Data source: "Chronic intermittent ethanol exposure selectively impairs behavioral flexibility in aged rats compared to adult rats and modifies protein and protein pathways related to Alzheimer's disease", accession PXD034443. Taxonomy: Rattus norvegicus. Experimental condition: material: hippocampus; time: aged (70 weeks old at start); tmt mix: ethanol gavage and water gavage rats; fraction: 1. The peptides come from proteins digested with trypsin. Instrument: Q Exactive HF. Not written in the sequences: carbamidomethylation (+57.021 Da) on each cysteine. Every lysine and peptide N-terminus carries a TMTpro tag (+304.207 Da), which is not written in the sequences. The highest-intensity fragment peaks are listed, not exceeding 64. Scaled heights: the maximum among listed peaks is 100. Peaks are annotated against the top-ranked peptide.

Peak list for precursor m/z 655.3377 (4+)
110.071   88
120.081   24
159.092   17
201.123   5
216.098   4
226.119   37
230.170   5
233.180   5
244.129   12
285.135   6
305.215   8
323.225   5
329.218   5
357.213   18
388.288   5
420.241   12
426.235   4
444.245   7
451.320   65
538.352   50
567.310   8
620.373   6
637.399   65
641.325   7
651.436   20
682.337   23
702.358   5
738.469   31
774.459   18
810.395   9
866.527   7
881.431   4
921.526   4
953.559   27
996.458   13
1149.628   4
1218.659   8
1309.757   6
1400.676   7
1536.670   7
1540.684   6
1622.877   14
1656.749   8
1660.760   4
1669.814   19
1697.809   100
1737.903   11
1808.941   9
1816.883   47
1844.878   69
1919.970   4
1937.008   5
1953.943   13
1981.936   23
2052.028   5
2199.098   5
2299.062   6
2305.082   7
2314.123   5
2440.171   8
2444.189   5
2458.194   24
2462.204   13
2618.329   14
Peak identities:
y1: 451.320
y2: 637.399
y3: 774.459
y4: 921.526
y7: 1218.659
y10: 1622.877
y11: 1737.903
y12: 1808.941
y13: 1937.008
y14: 2052.028
y15: 2199.098
b1: 420.241
b2: 567.310
b3: 682.337
b4: 810.395
b5: 881.431
b6: 996.458
b9: 1400.676
b12: 1697.809
b13: 1844.878
b14: 1981.936
y2-17: 620.373
y13-17: 1919.970
a12: 1669.814
a13: 1816.883
a14: 1953.943
p: 2618.329
int FH: 285.135
immonium H: 110.071
immonium F: 120.081
immonium W: 159.092
tag ion: 305.215
Peptide: DFDQADTFRPAEFHWK (99%)
Theoretical neutral mass: 2617.3211 Da
Backbone bonds with an ion: 11 of 15
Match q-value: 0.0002
Protein match: Calsyntenin-2 (Clstn2, Q8VDA1)
Protein positions: 432-447
Precursor neutral mass: 2617.322 Da
Order not shown by the fragments: T7-R9, P10-E12